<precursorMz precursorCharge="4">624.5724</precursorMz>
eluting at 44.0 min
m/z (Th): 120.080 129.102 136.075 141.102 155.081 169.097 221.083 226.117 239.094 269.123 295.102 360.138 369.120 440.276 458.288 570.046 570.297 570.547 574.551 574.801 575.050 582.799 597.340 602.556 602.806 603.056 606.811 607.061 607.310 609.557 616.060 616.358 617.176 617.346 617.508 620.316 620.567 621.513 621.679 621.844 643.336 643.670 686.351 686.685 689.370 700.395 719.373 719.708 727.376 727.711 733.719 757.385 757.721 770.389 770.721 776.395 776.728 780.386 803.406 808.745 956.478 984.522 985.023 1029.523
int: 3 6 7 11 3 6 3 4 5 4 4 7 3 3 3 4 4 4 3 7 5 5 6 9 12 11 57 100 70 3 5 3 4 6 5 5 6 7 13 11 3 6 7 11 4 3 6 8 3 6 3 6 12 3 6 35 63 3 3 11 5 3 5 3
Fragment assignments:
136.075,imm Y
141.102,a2
169.097,b2
226.117,b3
360.138,y3
606.811,y21^4
607.061,y21^4 13C
607.310,y21^4 13C2
620.316,prec-17^4
620.567,prec-17^4 13C
643.336,y16^3
643.670,y16^3 13C
686.351,y17^3
686.685,y17^3 13C
719.373,y18^3
719.708,y18^3 13C
757.385,y19^3
757.721,y19^3 13C
776.395,y20^3
776.728,y20^3 13C
808.745,y21^3
956.478,y9
Putative peptide: APGNVEKYRVVYYPTRGGKPDE
Est. probability: 90%
Molecular formula: C112H171N31O34 | Precursor mass error: +0.0 ppm | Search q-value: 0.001 | Source protein: Collagen alpha-1(XIV) chain (COL14A1, Q05707) | Position in protein: 376-397 | Taxon: Homo sapiens | Order not fixed by the main ion series: K7-Y13, P14-K19, P20-E22

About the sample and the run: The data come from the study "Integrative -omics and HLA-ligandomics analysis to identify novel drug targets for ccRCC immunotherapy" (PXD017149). Organism: Homo sapiens. Recorded for this sample: material: tumor tissue; clinical group: clear cell renal cell carcinoma; extract: HLA class II peptides (Tü39 and L243 immunoprecipitation). There was no protease digestion in this experiment. Mass spectrometer LTQ Orbitrap, fragmentation HCD.